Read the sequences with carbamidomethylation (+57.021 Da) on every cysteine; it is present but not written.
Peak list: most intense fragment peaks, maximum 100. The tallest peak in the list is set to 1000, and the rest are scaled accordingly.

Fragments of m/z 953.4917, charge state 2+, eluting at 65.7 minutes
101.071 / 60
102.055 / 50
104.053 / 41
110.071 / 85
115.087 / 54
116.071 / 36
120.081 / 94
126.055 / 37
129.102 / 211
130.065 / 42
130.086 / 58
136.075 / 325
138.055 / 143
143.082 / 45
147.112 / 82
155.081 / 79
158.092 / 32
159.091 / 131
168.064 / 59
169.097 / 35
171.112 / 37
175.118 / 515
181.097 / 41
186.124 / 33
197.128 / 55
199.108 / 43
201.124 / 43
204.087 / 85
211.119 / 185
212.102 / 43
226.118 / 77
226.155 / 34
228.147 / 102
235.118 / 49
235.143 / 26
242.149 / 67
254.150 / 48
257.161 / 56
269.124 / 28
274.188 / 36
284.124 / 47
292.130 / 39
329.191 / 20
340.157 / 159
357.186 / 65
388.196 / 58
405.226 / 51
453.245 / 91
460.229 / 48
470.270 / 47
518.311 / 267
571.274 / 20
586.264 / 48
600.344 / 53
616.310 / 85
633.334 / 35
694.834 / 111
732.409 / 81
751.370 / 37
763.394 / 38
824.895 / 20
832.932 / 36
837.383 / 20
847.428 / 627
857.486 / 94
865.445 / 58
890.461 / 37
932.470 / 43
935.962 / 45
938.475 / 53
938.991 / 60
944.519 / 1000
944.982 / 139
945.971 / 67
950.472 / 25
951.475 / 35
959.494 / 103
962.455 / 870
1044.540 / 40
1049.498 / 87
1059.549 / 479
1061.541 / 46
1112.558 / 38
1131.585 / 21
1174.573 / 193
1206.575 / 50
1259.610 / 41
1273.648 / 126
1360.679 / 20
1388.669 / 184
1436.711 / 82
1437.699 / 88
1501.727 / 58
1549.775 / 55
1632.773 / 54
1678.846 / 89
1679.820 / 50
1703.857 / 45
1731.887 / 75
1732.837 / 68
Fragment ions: 944.52 y8 | 962.46 b8 | 847.43 b7 | 175.12 y1 | 1059.55 y9 | 136.08 Imm-Y | 518.31 y4 | 1174.57 y10 | 211.12 b2-NH3 | 1388.67 b12 | 340.16 b3-NH3 | 944.98 precursor-NH3²⁺ | 1273.65 y11 | 694.83 b12²⁺ | 228.15 b2 | 857.49 y7 | 453.25 b4-NH3 | 1678.85 y14 | 1049.50 b9 | 616.31 b5-NH3 | 1436.71 y12 | 732.41 b6 | 1731.89 b15 | 357.19 b3 | 1501.73 b13 | 388.20 y3-NH3 | 257.16 y2-NH3 | 1549.78 y13 | 1632.77 b14 | 405.23 y3 | 102.06 Imm-E | 470.27 b4 | 1703.86 a15 | 1259.61 b11 | 104.05 Imm-M | 751.37 b13²⁺ | 274.19 y2 | 633.33 b5 | 158.09 y1-NH3 | 329.19 a3 | 1360.68 a12
Ranked matches:
1. ARELYVDDSPLELMVR | 99%
PTMs: none; Molecular formula: C83H136N22O27S; Precursor mass error: +1.2 ppm; Intensity explained: 68%; Cleavages seen: 13 of 15; Source protein: Nuclear pore membrane glycoprotein 210-like (NUP210L, Q5VU65); Residues: 137-152

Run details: The sample under study is from Homo sapiens. Sample details: material: ejaculated spermatozoa. Digestion enzyme: trypsin. Peptide fragmentation: HCD.